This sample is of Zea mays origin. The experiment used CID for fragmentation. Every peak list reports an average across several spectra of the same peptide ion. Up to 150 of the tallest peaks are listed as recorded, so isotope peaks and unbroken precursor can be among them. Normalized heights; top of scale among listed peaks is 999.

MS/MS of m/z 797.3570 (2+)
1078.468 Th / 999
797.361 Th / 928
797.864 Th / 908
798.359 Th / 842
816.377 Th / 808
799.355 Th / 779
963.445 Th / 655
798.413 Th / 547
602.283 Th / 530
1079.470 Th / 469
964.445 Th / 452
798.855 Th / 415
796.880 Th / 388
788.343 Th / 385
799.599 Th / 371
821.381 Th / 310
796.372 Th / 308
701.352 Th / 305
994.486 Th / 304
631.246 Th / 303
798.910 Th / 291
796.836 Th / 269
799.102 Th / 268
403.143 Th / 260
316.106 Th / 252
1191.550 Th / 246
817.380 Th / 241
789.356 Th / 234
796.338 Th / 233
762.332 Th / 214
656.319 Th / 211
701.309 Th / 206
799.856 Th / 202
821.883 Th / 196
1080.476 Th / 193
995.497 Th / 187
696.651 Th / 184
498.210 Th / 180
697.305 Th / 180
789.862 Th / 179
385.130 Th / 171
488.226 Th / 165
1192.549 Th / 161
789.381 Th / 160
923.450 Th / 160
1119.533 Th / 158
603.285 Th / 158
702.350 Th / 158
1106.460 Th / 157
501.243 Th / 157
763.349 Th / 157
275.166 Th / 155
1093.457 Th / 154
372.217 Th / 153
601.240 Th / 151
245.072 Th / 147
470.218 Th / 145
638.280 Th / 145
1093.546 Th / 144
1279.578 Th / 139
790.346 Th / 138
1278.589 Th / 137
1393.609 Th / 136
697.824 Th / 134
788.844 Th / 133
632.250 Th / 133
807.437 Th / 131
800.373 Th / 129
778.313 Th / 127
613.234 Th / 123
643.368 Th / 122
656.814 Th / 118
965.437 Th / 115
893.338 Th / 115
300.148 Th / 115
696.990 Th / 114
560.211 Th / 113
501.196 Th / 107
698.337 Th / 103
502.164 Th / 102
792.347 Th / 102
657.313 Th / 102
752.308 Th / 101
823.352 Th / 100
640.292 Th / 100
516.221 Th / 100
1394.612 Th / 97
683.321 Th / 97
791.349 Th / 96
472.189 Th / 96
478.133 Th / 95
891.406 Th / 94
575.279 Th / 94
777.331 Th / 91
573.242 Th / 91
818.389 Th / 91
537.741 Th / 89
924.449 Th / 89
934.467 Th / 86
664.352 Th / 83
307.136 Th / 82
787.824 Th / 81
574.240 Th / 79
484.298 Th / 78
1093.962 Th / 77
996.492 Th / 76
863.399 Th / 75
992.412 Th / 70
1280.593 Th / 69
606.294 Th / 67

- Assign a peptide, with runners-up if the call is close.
  AEDSLDFDVTYYR (prob. 0.99)

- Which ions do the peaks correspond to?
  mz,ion
245.072,int. ED
316.106,b3
385.130,b4-H2O
403.143,b4
488.226,a5
498.210,b5-H2O
501.243,y3
516.221,b5
602.283,y4
603.285,y4 13C
613.234,b6-H2O
631.246,b6
632.250,b6 13C
697.305,y11²⁺
701.352,y5
702.350,y5 13C
778.313,b7
788.343,parent-H2O²⁺
788.844,parent-H2O²⁺ 13C
789.356,parent-H2O²⁺ 13C2
789.862,parent-H2O²⁺ 13C3
816.377,y6
817.380,y6 13C
818.389,y6 13C2
893.338,b8
963.445,y7
964.445,y7 13C
965.437,y7 13C2
992.412,b9
1078.468,y8
1079.470,y8 13C
1080.476,y8 13C2
1093.457,b10
1191.550,y9
1192.549,y9 13C
1278.589,y10
1279.578,y10 13C
1280.593,y10 13C2
1393.609,y11
1394.612,y11 13C